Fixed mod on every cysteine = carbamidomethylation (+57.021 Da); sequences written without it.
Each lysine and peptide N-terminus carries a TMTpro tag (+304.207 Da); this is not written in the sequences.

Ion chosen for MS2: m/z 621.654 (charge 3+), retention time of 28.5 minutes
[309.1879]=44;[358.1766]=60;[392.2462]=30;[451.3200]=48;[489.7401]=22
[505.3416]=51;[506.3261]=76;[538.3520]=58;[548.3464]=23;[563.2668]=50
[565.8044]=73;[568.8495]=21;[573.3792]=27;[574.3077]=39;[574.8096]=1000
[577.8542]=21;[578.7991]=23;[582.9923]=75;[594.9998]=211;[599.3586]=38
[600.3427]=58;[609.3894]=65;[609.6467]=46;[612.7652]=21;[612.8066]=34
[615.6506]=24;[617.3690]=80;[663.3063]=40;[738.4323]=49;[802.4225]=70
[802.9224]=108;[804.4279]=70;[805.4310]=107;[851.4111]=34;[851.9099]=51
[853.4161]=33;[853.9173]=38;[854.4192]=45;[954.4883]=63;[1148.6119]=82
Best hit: SRS(ph)PPSEEASK - 99%
Mods: phosphorylation on S3 | Elemental formula: C63[13C]14H130N17[15N]4O29P | Monoisotopic mass: 1861.9432 Da | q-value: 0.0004 | Protein: Protein FRA10AC1 homolog (Fra10ac1, Q8BP78) | Neutral mass: 1861.940 Da
Identified fragments: 451.3200 = y(1), 538.3520 = y(2), 609.3894 = y(3), 738.4323 = y(4), 1148.6119 = y(8), 574.8096 = y(8)^2, 392.2462 = b(1), 548.3464 = b(2), 358.1766 = b(3)^2, 563.2668 = b(7)^2, 663.3063 = b(9)^2, 565.8044 = y(8)-H2O^2, 617.3690 = b(3)-H3PO4, 309.1879 = b(3)-H3PO4^2, 489.7401 = b(6)-H2O^2, 578.7991 = b(8)-H3PO4^2, 615.6506 = p-H2O^3

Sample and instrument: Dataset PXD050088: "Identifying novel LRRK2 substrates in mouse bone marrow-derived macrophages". The sample derives from Mus musculus. Experimental condition: material: bone marrow-derived macrophages. Proteolysis was carried out with trypsin. For these measurements the instrument was Orbitrap Eclipse and fragmentation was done by CID.